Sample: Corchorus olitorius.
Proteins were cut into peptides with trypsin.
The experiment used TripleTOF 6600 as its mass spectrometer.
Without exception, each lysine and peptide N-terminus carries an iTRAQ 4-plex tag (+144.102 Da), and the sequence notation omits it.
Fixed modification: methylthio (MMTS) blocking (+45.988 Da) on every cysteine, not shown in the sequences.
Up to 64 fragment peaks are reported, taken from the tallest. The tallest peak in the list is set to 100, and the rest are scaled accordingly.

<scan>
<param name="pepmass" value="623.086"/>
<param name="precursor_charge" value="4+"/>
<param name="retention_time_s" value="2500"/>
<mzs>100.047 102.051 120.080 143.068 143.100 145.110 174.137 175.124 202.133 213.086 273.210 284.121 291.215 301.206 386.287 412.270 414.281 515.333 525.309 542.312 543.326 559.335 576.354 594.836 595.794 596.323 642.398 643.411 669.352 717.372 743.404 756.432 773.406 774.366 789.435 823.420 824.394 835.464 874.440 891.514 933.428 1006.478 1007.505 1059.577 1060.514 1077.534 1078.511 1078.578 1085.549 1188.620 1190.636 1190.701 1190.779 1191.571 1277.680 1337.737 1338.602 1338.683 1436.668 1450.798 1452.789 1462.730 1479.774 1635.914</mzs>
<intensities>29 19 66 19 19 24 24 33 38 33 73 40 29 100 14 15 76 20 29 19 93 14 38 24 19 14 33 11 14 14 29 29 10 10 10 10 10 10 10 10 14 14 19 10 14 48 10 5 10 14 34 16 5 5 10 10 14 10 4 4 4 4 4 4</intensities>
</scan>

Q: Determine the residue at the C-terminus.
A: R, arginine.

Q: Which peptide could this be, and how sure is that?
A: GVIEVNPDALFLADEADKER [confident]

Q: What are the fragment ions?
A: 543.326 = b4, 414.281 = b3, 120.080 = immonium F, 1077.534 = y8, 202.133 = b1, 576.354 = y3, 1190.636 = y9, 642.398 = b5, 213.086 = int(PD), 756.432 = b6, 525.309 = b4-H2O, 145.110 = whole tag, 174.137 = a1, 515.333 = a4, 717.372 = y11-NH3(2+), 386.287 = a3, 559.335 = y3-NH3, 669.352 = y10(2+), 1006.478 = y7, 1060.514 = y8-NH3, 835.464 = b7-H2O, 874.440 = y6-NH3

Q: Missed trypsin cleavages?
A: 1, located after K18.

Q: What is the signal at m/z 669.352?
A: The signal at m/z 669.352 corresponds to y10(2+), namely the last 10 residues (FLADEADKER), charge 2+.